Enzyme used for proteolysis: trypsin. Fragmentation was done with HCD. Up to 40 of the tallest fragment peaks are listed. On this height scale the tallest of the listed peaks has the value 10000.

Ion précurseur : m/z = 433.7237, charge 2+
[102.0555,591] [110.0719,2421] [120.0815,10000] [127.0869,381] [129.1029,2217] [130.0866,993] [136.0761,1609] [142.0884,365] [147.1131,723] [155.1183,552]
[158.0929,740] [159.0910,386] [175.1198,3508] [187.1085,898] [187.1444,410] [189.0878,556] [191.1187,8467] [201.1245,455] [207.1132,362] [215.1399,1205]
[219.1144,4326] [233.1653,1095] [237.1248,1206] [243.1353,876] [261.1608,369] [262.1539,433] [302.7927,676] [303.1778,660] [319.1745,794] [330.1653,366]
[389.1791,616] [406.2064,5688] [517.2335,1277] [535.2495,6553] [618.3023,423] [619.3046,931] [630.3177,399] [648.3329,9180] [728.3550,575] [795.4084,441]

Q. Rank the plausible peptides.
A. AFLESGSR - 0.99

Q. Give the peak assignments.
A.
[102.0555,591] [imm(E)] [110.0719,2421] [?] [120.0815,10000] [imm(F)] [127.0869,381] [?] [129.1029,2217] [?] [130.0866,993] [?] [136.0761,1609] [?] [142.0884,365] [?] [147.1131,723] [?] [155.1183,552] [?]
[158.0929,740] [y1-17] [159.0910,386] [?] [175.1198,3508] [y1] [187.1085,898] [?] [187.1444,410] [?] [189.0878,556] [?] [191.1187,8467] [a2] [201.1245,455] [?] [207.1132,362] [?] [215.1399,1205] [int(LE-28)]
[219.1144,4326] [b2] [233.1653,1095] [int(FL-28)] [237.1248,1206] [?] [243.1353,876] [int(LE)] [261.1608,369] [int(FL)] [262.1539,433] [y2] [302.7927,676] [?] [303.1778,660] [?] [319.1745,794] [y3] [330.1653,366] [int(LES)]
[389.1791,616] [y4-17] [406.2064,5688] [y4] [517.2335,1277] [?] [535.2495,6553] [y5] [618.3023,423] [?] [619.3046,931] [?] [630.3177,399] [y6-18] [648.3329,9180] [y6] [728.3550,575] [?] [795.4084,441] [y7]

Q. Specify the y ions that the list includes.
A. y1, y2, y3, y4, y5, y6 and y7.

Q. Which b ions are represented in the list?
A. b2.